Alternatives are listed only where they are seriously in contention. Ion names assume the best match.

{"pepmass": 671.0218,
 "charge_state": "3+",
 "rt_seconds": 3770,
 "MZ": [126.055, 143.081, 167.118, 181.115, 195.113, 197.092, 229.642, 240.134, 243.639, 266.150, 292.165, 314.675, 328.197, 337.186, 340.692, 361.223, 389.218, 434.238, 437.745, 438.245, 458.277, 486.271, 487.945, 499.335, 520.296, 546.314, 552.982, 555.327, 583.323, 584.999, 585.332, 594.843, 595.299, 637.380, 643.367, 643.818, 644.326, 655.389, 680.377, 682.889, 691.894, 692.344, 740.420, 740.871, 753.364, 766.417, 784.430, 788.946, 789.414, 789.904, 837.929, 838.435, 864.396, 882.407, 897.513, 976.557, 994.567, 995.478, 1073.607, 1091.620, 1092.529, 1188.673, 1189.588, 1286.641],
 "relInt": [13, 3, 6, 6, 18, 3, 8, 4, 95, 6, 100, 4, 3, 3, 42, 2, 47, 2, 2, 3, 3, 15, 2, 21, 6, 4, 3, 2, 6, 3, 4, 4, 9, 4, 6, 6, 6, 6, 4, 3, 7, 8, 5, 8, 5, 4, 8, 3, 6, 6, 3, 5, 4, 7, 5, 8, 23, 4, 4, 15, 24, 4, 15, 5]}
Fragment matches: 499.335 [y4], 753.364 [y6], 882.407 [y7], 995.478 [y8], 1092.529 [y9], 1189.588 [y10], 595.299 [y10++], 1286.641 [y11], 643.818 [y11++], 692.344 [y12++], 740.871 [y13++], 789.414 [y14++], 837.929 [y15++], 143.081 [b2], 240.134 [b3], 337.186 [b4], 434.238 [b5], 655.389 [y6-H3PO4], 328.197 [y6-H3PO4++], 784.430 [y7-H3PO4], 864.396 [y7-H2O], 897.513 [y8-H3PO4], 994.567 [y9-H3PO4], 1091.620 [y10-H3PO4], 546.314 [y10-H3PO4++], 1188.673 [y11-H3PO4], 594.843 [y11-H3PO4++], 643.367 [y12-H3PO4++], 691.894 [y13-H3PO4++], 740.420 [y14-H3PO4++], 788.946 [y15-H3PO4++], 266.150 [int(APP)], 292.165 [int(PPP)], 389.218 [int(PPPP)], 486.271 [int(PPPPP)], 583.323 [int(PPPPPP)], 838.435 [y15++ iso1]
Proposed sequence: AAPPPPPPPPPLESS[Phospho]PRVK (90%); or AAPPPPPPPPPLES[Phospho]SPRVK (5%)
These differ only in where the modification sits.
Modified residues: phosphorylation on S15
Monoisotopic mass: 2010.0340 Da
Error: +4.8 ppm
Share of listed intensity explained: 61%
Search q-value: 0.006
Neutral mass: 2010.044 Da
Order not fixed by the main ion series: S14-S15, P16-K19

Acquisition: Protease used: trypsin. Recorded with HCD fragmentation (instrument: Orbitrap Exploris 480).